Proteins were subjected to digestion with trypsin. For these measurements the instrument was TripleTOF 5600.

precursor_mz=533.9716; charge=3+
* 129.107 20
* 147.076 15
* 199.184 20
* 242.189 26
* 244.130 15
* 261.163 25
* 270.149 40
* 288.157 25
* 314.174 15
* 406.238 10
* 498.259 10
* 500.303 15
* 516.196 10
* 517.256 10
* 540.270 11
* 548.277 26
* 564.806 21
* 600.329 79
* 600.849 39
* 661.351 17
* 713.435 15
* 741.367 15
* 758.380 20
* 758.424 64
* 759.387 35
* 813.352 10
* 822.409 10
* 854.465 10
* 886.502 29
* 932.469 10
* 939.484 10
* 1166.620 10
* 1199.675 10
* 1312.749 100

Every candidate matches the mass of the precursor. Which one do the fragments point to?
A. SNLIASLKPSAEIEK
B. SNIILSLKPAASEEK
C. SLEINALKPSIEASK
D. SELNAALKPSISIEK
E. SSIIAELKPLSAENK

E
Matched b and y ions: 0 for A, 0 for B, 0 for C, 0 for D and 12 for E.

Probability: 0.99
Annotation: 129.107 [y1-H2O]; 147.076 [a2]; 242.189 [int. LK]; 244.130 [y2-NH3]; 261.163 [y2]; 270.149 [b3-H2O]; 288.157 [b3]; 314.174 [int. IAE]; 498.259 [int. PLSAE]; 500.303 [y9(2+)]; 548.277 [y5]; 564.806 [y10(2+)]; 600.329 [y11(2+)]; 661.351 [y6]; 713.435 [y13(2+)]; 741.367 [y7-NH3]; 758.424 [y7]; 886.502 [y8]; 1199.675 [y11]; 1312.749 [y12]